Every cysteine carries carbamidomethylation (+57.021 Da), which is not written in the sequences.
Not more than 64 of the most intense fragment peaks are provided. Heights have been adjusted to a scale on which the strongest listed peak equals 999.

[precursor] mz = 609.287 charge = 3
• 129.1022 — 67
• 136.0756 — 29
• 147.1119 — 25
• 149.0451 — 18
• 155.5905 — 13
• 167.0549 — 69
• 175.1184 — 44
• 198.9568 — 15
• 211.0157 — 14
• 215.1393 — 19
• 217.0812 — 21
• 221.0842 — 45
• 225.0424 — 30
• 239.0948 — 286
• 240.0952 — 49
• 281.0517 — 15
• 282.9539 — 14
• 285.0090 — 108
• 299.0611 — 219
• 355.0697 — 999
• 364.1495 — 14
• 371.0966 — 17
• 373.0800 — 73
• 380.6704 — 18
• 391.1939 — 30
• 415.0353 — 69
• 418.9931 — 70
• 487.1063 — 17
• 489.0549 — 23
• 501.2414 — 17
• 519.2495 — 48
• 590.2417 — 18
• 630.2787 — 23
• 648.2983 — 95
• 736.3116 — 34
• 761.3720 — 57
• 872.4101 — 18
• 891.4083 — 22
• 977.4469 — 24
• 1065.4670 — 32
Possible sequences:
1. DKYEAELSELEQSER (prob. 0.99)
Molecular formula: C76H120N20O32
Calculated monoisotopic mass: 1824.8378 Da
Intensity explained: 17%
Bond coverage: 7 of 14
Source protein: Centrosomal protein of 131 kDa (CEP131, Q9UPN4)
Location: 931-945
Organism: Homo sapiens
Order not shown by the fragments: D1-E6, S8-E9, S13-E14
Identified fragments:
648.30 → y5
761.37 → y6
519.25 → y4
175.12 → y1
736.31 → b6
1065.47 → b9
391.19 → y3
136.08 → imm. Y
977.45 → y8
630.28 → y5-H2O
590.24 → b5-NH3
872.41 → y7-H2O
501.24 → y4-H2O

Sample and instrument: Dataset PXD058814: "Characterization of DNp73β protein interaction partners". The origin of the sample is Homo sapiens. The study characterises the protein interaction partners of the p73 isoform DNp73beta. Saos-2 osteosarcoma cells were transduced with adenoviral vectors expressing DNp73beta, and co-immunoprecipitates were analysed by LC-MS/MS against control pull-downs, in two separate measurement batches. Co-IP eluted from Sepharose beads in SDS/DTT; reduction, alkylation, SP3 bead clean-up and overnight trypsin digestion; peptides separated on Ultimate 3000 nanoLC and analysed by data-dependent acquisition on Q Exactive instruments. The sample: strain: Saos-2; material: cells; extract: co-immunoprecipitate. Proteins were cut into peptides with trypsin. Precursors were fragmented using HCD; instrument: Q Exactive HF.